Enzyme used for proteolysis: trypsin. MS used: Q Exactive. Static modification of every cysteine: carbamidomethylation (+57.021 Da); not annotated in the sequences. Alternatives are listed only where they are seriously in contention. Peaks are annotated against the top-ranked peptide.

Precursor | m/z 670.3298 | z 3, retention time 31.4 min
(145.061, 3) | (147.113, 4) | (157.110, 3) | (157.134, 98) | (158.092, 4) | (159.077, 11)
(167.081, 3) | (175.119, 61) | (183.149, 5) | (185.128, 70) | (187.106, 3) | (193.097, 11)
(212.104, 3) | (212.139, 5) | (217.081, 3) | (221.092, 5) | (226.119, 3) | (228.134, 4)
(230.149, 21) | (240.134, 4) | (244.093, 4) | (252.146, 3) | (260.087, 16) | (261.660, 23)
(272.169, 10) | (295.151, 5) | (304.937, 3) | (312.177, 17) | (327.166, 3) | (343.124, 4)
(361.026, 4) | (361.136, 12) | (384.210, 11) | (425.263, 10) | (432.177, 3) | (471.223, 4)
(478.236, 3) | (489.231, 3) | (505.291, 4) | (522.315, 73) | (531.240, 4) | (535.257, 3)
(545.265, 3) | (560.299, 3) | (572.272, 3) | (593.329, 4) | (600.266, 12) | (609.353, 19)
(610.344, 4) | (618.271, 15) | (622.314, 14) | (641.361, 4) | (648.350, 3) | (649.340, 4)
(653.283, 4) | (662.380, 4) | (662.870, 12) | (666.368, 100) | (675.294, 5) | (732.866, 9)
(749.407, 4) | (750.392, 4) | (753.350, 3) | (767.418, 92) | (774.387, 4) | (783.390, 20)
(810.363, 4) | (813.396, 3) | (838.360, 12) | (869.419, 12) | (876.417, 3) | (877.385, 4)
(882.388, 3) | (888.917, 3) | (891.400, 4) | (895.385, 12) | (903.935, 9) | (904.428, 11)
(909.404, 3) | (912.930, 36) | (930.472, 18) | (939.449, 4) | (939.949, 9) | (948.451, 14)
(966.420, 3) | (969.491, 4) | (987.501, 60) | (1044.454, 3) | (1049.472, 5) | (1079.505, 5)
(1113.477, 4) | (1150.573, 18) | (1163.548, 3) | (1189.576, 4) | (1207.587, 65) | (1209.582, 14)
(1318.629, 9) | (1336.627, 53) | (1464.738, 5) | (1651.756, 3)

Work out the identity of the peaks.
[(145.061, "int(SG)"), (157.110, "y1-H2O"), (157.134, "a2"), (158.092, "y1-NH3"), (159.077, "int(AS)"), (175.119, "y1"), (185.128, "b2"), (193.097, "int(GY-CO)"), (212.139, "int(TK-H2O)"), (217.081, "int(DT)"), (221.092, "int(GY)"), (230.149, "int(TK)"), (260.087, "int(SGD)"), (261.660, "y4++"), (295.151, "y2-NH3"), (312.177, "y2"), (361.136, "int(SGDT)"), (384.210, "y7++"), (425.263, "y3"), (505.291, "y4-NH3"), (522.315, "y4"), (609.353, "y5"), (648.350, "y6-H2O"), (649.340, "y6-NH3"), (666.368, "y6"), (732.866, "y13++"), (749.407, "y7-H2O"), (750.392, "y7-NH3"), (767.418, "y7"), (774.387, "y14-H2O++"), (783.390, "y14++"), (869.419, "y16++"), (903.935, "y17-H2O++"), (904.428, "y17-NH3++"), (912.930, "y17++"), (930.472, "y8"), (939.449, "y18-H2O++"), (939.949, "y18-H2O++ M+1"), (948.451, "y18++"), (969.491, "y9-H2O"), (987.501, "y9"), (1079.505, "b11"), (1150.573, "y10"), (1189.576, "y11-H2O"), (1207.587, "y11"), (1318.629, "y12-H2O"), (1336.627, "y12"), (1464.738, "y13")]

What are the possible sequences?
LASGDTKEGYGYTGSPIHR (confidence 0.99)

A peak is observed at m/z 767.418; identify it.
The ion y7 gives the peak at m/z 767.418; it corresponds to the last 7 residues (TGSPIHR), charge 1+.

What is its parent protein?
Peptidyl-prolyl cis-trans isomerase (DPMN_174275, A0A9D4E4F8), residues 68 to 86.

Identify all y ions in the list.
y1, y2, y3, y4, y5, y6, y7, y8, y9, y10, y11, y12, y13, y14, y16, y17 and y18.

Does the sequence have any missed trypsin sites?
No cut occurred after K7, so the count is 1.